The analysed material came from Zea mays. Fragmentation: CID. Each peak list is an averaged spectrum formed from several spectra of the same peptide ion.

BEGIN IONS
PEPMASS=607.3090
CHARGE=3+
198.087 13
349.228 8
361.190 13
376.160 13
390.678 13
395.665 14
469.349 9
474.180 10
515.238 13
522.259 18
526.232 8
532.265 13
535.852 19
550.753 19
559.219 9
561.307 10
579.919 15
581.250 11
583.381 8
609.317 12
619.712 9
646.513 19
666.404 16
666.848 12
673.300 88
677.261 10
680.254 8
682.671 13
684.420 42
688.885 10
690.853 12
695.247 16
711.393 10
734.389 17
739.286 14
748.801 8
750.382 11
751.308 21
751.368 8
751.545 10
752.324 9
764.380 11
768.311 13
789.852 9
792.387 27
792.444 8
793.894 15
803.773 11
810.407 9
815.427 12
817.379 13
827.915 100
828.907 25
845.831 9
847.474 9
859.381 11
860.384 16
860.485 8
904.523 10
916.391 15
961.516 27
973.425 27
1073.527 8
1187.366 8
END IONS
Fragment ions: b17++ (827.915), y8+ (673.300), b6+ (684.420), b16++ (792.387), y11+ (973.425), b9+ (961.516), b6-H2O+ (666.404), y10+ (916.391), y9+ (859.381), b8+ (904.523), y16++ (789.852), b7+ (847.474), b5+ (583.381)
Candidate: KIIIDTYGGWGAHGGGAF, probability 0.99
PTMs: none
Formula: C85H122N22O23
Theoretical neutral mass: 1818.9053 Da